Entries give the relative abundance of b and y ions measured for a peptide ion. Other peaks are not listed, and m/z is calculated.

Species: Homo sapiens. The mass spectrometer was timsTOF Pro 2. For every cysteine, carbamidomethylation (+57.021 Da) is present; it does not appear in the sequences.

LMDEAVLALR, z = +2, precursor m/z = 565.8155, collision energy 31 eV
359.240 32 y3
360.159 48 b3
472.324 43 y4
489.201 47 b4
571.393 83 y5
642.430 100 y6
771.472 40 y7
886.499 95 y8
1017.540 62 y9

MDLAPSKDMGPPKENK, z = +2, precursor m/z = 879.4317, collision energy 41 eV
769.420 75 y7
858.403 75 b8
900.461 100 y8
1230.615 41 y11
1327.667 88 y12

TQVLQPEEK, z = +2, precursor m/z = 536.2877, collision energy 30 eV
276.155 31 y2
329.182 34 b3
442.266 57 b4
502.251 100 y4
570.325 50 b5
630.309 17 y5
743.393 71 y6
842.462 62 y7
970.520 50 y8

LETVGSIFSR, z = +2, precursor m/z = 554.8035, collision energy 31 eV
344.182 64 b3
409.219 62 y3
522.303 82 y4
609.336 44 y5
666.357 100 y6
765.425 38 y7
866.473 90 y8
995.516 37 y9

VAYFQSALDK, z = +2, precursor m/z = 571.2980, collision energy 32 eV
446.261 76 y4
533.293 84 y5
661.352 46 y6
808.420 29 y7
971.483 85 y8
1042.520 100 y9

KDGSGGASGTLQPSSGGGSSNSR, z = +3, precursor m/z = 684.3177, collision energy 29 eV
466.228 48 b11^2
496.723 100 y11^2
622.299 55 b14^2
664.301 40 y7
721.322 48 y8
751.348 61 b18^2
818.364 78 b10
838.380 83 b20^2
931.448 70 b11
992.439 27 y11
1059.506 19 b12

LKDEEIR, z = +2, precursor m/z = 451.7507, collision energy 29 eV
417.246 26 y3
546.288 16 y4
615.298 24 b5
661.315 100 y5
789.410 59 y6